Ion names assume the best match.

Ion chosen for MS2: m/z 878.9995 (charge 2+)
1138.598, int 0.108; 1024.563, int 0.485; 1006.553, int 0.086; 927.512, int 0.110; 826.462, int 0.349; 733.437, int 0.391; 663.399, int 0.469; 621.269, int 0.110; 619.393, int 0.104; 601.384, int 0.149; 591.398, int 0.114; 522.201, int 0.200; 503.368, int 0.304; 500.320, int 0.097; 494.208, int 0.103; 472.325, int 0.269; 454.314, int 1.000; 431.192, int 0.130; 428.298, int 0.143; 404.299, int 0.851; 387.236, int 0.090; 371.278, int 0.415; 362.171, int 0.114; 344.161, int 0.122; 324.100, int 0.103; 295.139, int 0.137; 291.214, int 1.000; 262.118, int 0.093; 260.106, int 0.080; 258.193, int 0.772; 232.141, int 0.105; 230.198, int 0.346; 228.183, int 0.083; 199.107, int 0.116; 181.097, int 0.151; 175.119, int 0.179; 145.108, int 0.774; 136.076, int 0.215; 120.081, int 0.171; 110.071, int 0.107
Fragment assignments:
* 120.081 = immonium F
* 136.076 = immonium Y
* 145.108 = tag ion
* 181.097 = internal PT-H2O
* 199.107 = internal PT
* 230.198 = a1
* 258.193 = b1
* 260.106 = internal C[Carbamidomethyl]V
* 262.118 = internal FN
* 291.214 = y1
* 324.100 = internal YC[Carbamidomethyl]
* 344.161 = internal PTY-H2O
* 362.171 = internal PTY
* 371.278 = b2
* 404.299 = y2
* 454.314 = b3-H2O
* 472.325 = b3
* 503.368 = y3
* 522.201 = internal PTYC[Carbamidomethyl]
* 591.398 = a4
* 601.384 = b4-H2O
* 619.393 = b4
* 621.269 = internal PTYC[Carbamidomethyl]V
* 663.399 = y4
* 733.437 = b5
* 826.462 = y5
* 927.512 = y6
* 1006.553 = y7-H2O
* 1024.563 = y7
* 1138.598 = y8
Likeliest peptide: [iTRAQ4plex]-LLTFNPTYC[Carbamidomethyl]VLK[iTRAQ4plex], confident, 99%
Theoretical neutral mass: 1755.9837 Da
Error: +0.4 ppm
Share of listed intensity explained: 89%

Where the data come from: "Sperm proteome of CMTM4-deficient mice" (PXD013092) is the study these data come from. Sample from Mus musculus. Experimental condition: material: sperm; itraq mix: Cmtm4 knockout and wild type. Digested with trypsin. Which instrument? Q Exactive.